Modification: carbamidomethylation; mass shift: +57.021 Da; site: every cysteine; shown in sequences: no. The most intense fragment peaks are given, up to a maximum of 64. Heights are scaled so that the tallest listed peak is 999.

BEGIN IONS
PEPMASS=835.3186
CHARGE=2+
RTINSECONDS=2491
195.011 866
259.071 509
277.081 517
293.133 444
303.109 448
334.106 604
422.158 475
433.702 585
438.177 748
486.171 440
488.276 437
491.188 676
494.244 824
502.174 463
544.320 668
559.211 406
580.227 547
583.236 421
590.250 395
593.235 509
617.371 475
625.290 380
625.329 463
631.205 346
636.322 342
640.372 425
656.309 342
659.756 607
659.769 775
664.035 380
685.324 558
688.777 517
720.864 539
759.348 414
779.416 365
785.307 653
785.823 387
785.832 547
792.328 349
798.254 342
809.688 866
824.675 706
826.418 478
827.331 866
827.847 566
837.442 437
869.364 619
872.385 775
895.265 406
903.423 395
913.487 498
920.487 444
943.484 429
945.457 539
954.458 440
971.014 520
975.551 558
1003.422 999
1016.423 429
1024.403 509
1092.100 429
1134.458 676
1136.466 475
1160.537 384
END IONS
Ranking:
- EM[Oxidation]GWM[Oxidation]MDTYSMQK (confidence 0.50)
- EM[Oxidation]GW[Oxidation]MMDTYSMQK (confidence 0.35)
Taxon: Candidatus Lokiarchaeum
Peak labels for the leading candidate: y8 = 1003.422; y10-18(2+) = 659.769; y7 = 872.385; b3 = 334.106; b2 = 277.081; y11-17(2+) = 688.777; b2-18 = 259.071; b4-18 = 502.174; b7-18 = 895.265; y5 = 656.309; b6 = 798.254

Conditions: The sample derives from Candidatus Lokiarchaeum ossiferum. Sample conditions: material: formaldehyde-crosslinked cell lysate; treatment: anti-Lokiactin antibody pull-down; extract: immunoprecipitation, on-bead digest. Protease used: trypsin. The peptides were measured on timsTOF HT.